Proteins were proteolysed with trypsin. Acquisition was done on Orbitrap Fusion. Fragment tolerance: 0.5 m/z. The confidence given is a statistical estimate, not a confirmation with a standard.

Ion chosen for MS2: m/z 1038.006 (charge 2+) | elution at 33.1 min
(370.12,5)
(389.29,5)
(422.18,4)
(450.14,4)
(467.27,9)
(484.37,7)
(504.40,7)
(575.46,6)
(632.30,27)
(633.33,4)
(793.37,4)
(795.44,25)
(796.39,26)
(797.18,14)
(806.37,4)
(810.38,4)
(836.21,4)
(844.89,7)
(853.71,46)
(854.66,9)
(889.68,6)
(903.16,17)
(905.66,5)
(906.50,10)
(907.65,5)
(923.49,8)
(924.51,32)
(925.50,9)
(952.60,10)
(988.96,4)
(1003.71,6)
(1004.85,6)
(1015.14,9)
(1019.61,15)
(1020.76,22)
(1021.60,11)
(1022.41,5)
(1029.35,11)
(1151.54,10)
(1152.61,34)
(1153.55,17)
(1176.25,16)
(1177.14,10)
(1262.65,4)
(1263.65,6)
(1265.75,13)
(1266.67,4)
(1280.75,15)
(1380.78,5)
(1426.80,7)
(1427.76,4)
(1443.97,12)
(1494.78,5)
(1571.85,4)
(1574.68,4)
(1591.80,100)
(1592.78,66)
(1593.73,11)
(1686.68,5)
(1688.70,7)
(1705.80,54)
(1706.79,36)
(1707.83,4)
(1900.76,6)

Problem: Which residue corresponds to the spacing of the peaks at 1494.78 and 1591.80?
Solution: A difference of 97.02 is observed; it matches proline (P), residue mass 97.05.

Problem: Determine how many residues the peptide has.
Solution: 19 residues in total.

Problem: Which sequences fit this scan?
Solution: GNVVNPNDIIDEYGADTLR
Estimated confidence: 99%

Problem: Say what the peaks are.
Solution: {"389.29": "y_3", "504.40": "y_4", "575.46": "y_5", "632.30": "y_6", "795.44": "y_7", "924.51": "y_8", "1152.61": "y_10", "1265.75": "y_11", "1380.78": "y_12", "1494.78": "y_13", "1591.80": "y_14", "796.39": "y_14^2", "1705.80": "y_15", "853.71": "y_15^2", "903.16": "y_16^2", "952.60": "y_17^2", "370.12": "b_4", "484.37": "b_5", "810.38": "b_8", "923.49": "b_9", "1151.54": "b_11", "1280.75": "b_12", "1571.85": "b_15", "1686.68": "b_16", "1900.76": "b_18", "1574.68": "y_14-NH3", "1688.70": "y_15-NH3", "467.27": "b_5-NH3", "793.37": "b_8-NH3", "905.66": "b_9-H2O", "1019.61": "b_10-NH3", "1262.65": "b_12-H2O", "1263.65": "b_12-NH3", "1426.80": "b_13-NH3", "906.50": "b_9-NH3 or y_8-H2O", "1029.35": "precursor-H2O^2", "925.50": "y_8 iso1", "1153.55": "y_10 iso1", "1266.67": "y_11 iso1", "1427.76": "b_13-NH3 iso1", "1592.78": "y_14 iso1", "1706.79": "y_15 iso1"}